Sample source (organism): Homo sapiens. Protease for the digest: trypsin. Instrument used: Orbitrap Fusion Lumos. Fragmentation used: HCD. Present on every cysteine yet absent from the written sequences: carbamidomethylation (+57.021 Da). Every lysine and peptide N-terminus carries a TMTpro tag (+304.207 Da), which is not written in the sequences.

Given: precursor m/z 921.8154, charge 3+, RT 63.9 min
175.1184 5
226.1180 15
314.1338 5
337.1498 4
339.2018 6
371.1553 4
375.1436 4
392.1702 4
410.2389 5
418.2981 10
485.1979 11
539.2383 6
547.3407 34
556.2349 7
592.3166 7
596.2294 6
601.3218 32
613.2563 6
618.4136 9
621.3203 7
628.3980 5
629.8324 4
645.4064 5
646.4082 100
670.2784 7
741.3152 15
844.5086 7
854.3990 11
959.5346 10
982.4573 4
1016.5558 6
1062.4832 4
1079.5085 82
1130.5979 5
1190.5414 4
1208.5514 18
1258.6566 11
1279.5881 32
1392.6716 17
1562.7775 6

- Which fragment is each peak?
  175.1184: y1
392.1702: y3
539.2383: y4
670.2784: y5
741.3152: y6
854.3990: y7
982.4573: y8
1079.5085: y9
1208.5514: y10
1279.5881: y11
1392.6716: y12
1562.7775: y14
418.2981: b1
547.3407: b2
646.4082: b3
844.5086: b5
959.5346: b6
1016.5558: b7
1130.5979: b8
1258.6566: b10
375.1436: y3-NH3
1062.4832: y9-NH3
1190.5414: y10-H2O
628.3980: b3-H2O
618.4136: a3
226.1180: int. PQ
314.1338: int. PTD
339.2018: int. PQI
371.1553: int. PTDG
410.2389: int. PQIA
485.1979: int. PTDGN
556.2349: int. PTDGNA

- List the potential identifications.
  LEVPTDGNAGLLAEPQIAMFCGR (90%)